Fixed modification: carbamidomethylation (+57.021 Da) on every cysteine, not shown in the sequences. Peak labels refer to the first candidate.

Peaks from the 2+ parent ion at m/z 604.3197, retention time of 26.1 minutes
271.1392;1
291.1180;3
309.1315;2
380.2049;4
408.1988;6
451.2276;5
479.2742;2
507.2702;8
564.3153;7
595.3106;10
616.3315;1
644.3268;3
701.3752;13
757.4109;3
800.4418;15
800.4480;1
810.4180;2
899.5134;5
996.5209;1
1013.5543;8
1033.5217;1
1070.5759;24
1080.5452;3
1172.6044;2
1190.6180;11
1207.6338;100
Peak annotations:
271.1392 internal GNV
291.1180 b3-H2O
309.1315 b3
380.2049 a4
408.1988 b4
451.2276 y3
479.2742 a5
507.2702 b5
564.3153 y4
595.3106 prec-H2O²⁺
616.3315 a6
644.3268 b6
701.3752 y5
757.4109 b7
800.4418 y6
899.5134 y7
996.5209 y8-NH3
1013.5543 y8
1033.5217 b9
1070.5759 y9
1207.6338 prec
Top candidate: HGNVVHLFER
Estimated confidence: 99%
PTMs: none; Elemental formula: C54H82N18O14; Monoisotopic mass: 1206.6258 Da; Precursor error: -0.8 ppm; Intensity explained: 92%; Backbone bonds with an ion: 8 of 9; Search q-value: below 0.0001; Order taken from the database: F8-E9

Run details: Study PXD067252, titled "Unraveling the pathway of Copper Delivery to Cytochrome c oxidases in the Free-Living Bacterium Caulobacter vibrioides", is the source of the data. The analysed material came from Caulobacter vibrioides NA1000. The sample: strain: NA1000; material: whole cells. Proteolysis was carried out with trypsin. The mass spectrometer was timsTOF Pro.